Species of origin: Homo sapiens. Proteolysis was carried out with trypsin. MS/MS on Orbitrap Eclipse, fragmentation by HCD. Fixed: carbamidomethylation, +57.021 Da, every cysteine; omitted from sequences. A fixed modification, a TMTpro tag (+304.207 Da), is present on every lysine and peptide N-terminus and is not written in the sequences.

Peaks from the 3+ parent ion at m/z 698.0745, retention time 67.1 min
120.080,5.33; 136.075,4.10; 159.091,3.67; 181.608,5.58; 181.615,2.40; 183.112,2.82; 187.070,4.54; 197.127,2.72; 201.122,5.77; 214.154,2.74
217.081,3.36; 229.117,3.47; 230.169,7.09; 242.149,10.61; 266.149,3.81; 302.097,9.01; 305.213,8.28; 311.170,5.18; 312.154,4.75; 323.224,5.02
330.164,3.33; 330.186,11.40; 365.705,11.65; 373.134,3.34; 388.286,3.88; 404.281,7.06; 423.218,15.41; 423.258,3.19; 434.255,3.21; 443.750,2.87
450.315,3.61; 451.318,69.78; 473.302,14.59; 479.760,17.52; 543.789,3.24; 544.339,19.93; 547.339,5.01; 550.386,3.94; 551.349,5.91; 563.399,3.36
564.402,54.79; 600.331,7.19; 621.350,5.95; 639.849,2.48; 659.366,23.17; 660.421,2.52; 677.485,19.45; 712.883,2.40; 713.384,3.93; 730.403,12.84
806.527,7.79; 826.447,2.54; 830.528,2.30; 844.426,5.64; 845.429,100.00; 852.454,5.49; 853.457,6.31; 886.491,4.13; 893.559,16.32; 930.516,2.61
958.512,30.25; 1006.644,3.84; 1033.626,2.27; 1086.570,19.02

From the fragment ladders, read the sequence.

Taking the precursor at m/z 698.0745 with its charge of 3+, we get a neutral mass of 2091.202 Da.

From the C-terminus, the y series, with water plus one proton (19.018) as its origin:
y1 451.318: +432.300 = K(+304.21)
y2 564.402: +113.084 = L/I
y3 677.485: +113.083 = L/I
y4 806.527: +129.042 = E
y5 893.559: +87.032 = S
y6 1006.644: +113.085 = L/I
How far from the last y ion to MH+? 1085.56 = a gap that this step does not resolve

Reading the b ions from the N-terminus, with a proton (1.007) as the start:
b2 473.302: +472.295 = a gap that could be A + P, after taking off the terminal +304.21
b3 544.339: +71.037 = A
b4 659.366: +115.027 = D
b5 730.403: +71.037 = A
b6 845.429: +115.026 = D
b7 958.512: +113.083 = L/I
b8 1086.570: +128.058 = Q

Together the steps give <gap 472.295>ADADLQLSELLK, with each open stretch written as its mass. L = Leu or Ile.

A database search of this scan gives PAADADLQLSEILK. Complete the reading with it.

472.295 = [TMTpro]-PA (calculated 472.297)
The whole peptide comes to 2091.207 Da, against 2091.202 measured.

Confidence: 99%
What each peak is: 183.11 = LS-H2O internal; 187.07 = AD internal; 201.12 = LS internal; 214.15 = LQ-CO internal; 217.08 = SE internal; 229.12 = DL internal; 242.15 = LQ internal; 302.10 = DAD internal; 305.21 = tag ion; 312.15 = LSE-H2O internal; 330.16 = LSE internal; 373.13 = ADAD internal; 451.32 = y1; 473.30 = b2; 544.34 = b3; 564.40 = y2; 659.37 = b4; 677.49 = y3; 730.40 = b5; 806.53 = y4; 845.43 = b6; 893.56 = y5; 930.52 = a7; 958.51 = b7; 1006.64 = y6; 1086.57 = b8